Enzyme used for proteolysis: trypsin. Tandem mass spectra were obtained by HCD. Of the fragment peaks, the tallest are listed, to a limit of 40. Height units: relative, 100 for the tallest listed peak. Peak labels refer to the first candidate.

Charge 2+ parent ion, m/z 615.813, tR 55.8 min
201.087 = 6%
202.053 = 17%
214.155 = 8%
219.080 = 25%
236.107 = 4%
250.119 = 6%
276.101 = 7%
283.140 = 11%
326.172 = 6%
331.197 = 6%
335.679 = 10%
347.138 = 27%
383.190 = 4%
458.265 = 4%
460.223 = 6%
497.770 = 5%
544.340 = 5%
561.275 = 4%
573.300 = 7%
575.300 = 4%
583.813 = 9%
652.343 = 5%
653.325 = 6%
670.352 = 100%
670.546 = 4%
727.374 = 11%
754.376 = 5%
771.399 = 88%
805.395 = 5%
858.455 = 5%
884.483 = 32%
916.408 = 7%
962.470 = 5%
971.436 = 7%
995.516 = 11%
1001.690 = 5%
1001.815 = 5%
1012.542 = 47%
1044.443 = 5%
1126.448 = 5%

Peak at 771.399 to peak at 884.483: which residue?
The residue mass of leucine or isoleucine (L/I) is 113.084, which matches the gap of 113.084.

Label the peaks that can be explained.
y5	573.300
y6	670.352
y6 2+	335.679
y7	771.399
y8	884.483
y9	1012.542
b2	219.080
b3	347.138
b4	460.223
b5	561.275
y6-H2O	652.343
y6-NH3	653.325
y7-NH3	754.376
y9-NH3	995.516
y9-H2O 2+	497.770
b3-CH4SO	283.140
prec-CH4SO 2+	583.813
int M[Oxidation]Q	276.101

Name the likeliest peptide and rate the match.
AM[Oxidation]QITPPETAR
Conf.: confident, 99%

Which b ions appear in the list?
b2, b3, b4 and b5.

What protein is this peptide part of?
Hydrogenase/sulfur reductase, alpha subunit (hydA, Q8KB95), residues 82 to 92.

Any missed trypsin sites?
There are none.